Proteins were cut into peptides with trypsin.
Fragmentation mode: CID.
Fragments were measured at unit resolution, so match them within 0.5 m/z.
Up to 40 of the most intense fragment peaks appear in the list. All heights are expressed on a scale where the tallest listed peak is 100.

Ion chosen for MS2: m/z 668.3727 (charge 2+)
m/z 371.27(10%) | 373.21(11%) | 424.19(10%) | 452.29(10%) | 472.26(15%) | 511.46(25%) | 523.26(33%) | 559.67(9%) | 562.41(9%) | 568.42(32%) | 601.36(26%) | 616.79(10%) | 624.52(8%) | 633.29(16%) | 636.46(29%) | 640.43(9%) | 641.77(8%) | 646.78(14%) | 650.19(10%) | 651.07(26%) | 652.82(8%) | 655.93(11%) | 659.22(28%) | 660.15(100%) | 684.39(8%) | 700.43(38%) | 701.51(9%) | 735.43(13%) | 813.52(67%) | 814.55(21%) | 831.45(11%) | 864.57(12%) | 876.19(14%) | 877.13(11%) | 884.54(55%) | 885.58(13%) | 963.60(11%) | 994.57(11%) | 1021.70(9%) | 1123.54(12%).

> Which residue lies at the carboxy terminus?
Arginine, written R.

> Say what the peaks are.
[(373.21, "y3 +TPR"), (472.26, "y4 +V"), (601.36, "y5 +E"), (700.43, "y6 +V"), (813.52, "y7 +I"), (884.54, "y8 +A"), (1021.70, "y9 +H"), (511.46, "y9²⁺"), (568.42, "y10²⁺ +N"), (452.29, "b4"), (523.26, "b5 +A"), (636.46, "b6 +I"), (735.43, "b7 +V"), (864.57, "b8 +E"), (963.60, "b9 +V"), (701.51, "y6 isotope"), (814.55, "y7 isotope"), (885.58, "y8 isotope")]

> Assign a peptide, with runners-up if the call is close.
  SLNHAIVEVTPR (99%)

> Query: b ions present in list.
b4, b5, b6, b7, b8 and b9.

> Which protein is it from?
Choloylglycine hydrolase:Peptidase C45, acyl-coenzyme A:6-aminopenicillanic acid acyl-transferase (NWMN_1862, A0A0H3K9G0), residues 210 to 221.